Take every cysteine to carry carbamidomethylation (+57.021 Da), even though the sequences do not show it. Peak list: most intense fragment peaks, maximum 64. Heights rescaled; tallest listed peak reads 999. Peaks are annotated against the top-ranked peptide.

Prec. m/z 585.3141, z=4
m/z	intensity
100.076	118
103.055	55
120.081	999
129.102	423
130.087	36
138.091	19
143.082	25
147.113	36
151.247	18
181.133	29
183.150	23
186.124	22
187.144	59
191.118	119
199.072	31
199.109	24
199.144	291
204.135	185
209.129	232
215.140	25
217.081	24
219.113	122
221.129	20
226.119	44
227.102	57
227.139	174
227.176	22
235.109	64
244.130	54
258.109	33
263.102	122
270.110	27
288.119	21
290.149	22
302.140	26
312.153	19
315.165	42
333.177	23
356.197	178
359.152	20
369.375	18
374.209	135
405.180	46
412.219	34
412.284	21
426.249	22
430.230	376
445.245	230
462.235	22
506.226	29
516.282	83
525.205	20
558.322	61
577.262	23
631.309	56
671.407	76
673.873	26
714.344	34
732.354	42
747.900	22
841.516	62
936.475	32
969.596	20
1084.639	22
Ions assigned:
y1 147.113
y2 204.135
y3 333.177
y4 430.230
y5 558.322
y6 671.407
y8 841.516
y10 1084.639
y12++ 673.873
b2 227.139
b3 374.209
b4 445.245
b5 516.282
b6 631.309
b7 732.354
y1-H2O 129.102
y1-NH3 130.087
y2-H2O 186.124
y3-H2O 315.165
y4-H2O 412.219
b2-H2O 209.129
b3-H2O 356.197
b7-H2O 714.344
a2 199.144
internal AA 143.082
internal TL-CO 187.144
internal FA-CO 191.118
internal DT-H2O 199.072
internal PE-CO 199.109
internal TL 215.140
internal DT 217.081
internal FA 219.113
internal PE 227.102
internal FD-CO 235.109
internal DK 244.130
internal AAD 258.109
internal FD 263.102
internal ADT-H2O 270.110
internal ADT 288.119
internal FAA 290.149
internal FAAD 405.180
internal FDKA 462.235
internal DFDK 506.226
F immonium 120.081
Top hit: (+26)-VTFAADTLFDFDKAVLKPEGK
How sure: 90%
PTMs: an acetaldehyde adduct on the N-terminus; Share of listed intensity explained: 89%; Cleavages seen: 15 of 20; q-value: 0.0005; Precursor neutral mass: 2337.227 Da

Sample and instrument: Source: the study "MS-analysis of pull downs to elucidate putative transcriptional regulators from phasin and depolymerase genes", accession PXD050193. Origin (species): Cupriavidus necator H16. The sample: strain: Re2058/pCB113 (derived from H16); material: promoter pull-down eluate from crude protein extract; medium: mineral salts medium with canola oil and urea; treatment: promoter DNA pull-down. The enzyme used for digestion was trypsin. Data were collected on Q Exactive HF. Charge deconvolution was applied to those fragments whose charge was readable.